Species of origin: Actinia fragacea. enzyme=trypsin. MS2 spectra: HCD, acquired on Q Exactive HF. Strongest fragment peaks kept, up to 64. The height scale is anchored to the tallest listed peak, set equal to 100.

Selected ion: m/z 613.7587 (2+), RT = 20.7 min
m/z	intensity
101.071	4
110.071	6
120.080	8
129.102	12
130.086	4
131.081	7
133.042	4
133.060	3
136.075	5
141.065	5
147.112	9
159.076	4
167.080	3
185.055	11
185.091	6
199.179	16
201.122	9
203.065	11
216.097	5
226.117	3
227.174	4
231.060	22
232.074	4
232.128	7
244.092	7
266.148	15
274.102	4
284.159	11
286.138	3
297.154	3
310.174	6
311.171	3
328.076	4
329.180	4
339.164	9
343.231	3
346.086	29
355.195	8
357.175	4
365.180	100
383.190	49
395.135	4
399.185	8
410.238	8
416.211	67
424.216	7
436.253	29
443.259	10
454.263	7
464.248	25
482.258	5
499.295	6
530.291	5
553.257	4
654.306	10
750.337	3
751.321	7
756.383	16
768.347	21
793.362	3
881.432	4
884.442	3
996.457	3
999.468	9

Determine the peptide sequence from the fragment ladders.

The precursor sits at m/z 613.7587 with charge 2+, so the neutral mass is 1225.503 Da.

The y ladder begins at 19.018 (water plus a proton) and is read from the C-terminus:
y1 147.112: +128.094 = K
y2 310.174: +163.062 = Y
y3 424.216: +114.042 = N
y4 553.257: +129.041 = E
y5 654.306: +101.049 = T
y6 768.347: +114.041 = N
y7 881.432: +113.085 = L/I
y8 996.457: +115.025 = D
Remainder from the last y ion to MH+: 230.05 = maybe D + D

b-ion ladder, read starting at the N-terminus, from a single proton (1.007):
b2 231.060: +230.053 = maybe D + D
b3 346.086: +115.026 = D

Result: (230.053 Da)DLNTENYK, incomplete where a mass is shown. I and L are not distinguished.

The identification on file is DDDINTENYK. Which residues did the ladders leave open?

DD accounts for the 230.053 gap (calc. 230.054).
Its calculated mass is 1225.510 Da, and the precursor gives 1225.503.

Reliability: high
Fragment assignments: {"346.086": "b3+", "231.060": "b2+", "768.347": "y6+", "129.102": "y1-H2O+", "203.065": "a2+", "654.306": "y5+", "147.112": "y1+", "424.216": "y3+", "751.321": "y6-NH3+", "310.174": "y2+", "136.075": "Y immonium", "130.086": "y1-NH3+", "553.257": "y4+", "328.076": "b3-H2O+", "881.432": "y7+", "329.180": "internal INT", "996.457": "y8+", "750.337": "y6-H2O+", "311.171": "internal INT-H2O"}